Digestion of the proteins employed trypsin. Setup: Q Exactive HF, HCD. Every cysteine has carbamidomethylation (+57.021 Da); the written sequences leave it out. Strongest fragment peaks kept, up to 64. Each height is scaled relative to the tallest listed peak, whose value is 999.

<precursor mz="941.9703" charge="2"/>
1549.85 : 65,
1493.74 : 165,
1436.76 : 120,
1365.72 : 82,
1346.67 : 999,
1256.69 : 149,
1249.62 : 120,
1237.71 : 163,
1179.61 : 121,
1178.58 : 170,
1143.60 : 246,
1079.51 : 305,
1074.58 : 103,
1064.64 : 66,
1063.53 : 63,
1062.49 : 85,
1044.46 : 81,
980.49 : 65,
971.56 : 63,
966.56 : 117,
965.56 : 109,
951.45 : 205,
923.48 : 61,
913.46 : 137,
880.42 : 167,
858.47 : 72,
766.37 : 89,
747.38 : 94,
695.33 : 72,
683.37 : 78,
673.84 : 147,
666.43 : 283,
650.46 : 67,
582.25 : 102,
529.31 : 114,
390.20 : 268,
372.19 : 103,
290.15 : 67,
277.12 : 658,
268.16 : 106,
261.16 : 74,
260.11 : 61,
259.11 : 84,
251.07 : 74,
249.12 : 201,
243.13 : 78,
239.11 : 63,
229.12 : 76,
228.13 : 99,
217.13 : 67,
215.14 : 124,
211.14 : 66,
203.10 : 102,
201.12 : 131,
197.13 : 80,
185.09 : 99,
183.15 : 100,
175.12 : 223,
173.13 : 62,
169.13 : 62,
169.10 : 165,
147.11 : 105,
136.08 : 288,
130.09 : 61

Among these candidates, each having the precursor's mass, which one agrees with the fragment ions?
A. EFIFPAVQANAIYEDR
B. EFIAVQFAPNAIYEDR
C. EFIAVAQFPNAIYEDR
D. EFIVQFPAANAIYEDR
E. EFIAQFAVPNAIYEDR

Answer: A (EFIFPAVQANAIYEDR).

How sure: 99%
Annotation: y1 (175.12) | y2 (290.15) | y4 (582.25) | y5 (695.33) | y6 (766.37) | y7 (880.42) | y8 (951.45) | y9 (1079.51) | y10 (1178.58) | y11 (1249.62) | y12 (1346.67) | y12^2 (673.84) | y13 (1493.74) | y13^2 (747.38) | b2 (277.12) | b3 (390.20) | y9-17 (1062.49) | b2-18 (259.11) | b3-18 (372.19) | a2 (249.12) | internal PA (169.10) | internal VQ (228.13) | internal FI (261.16) | internal PAV (268.16) | Imm-Y (136.08)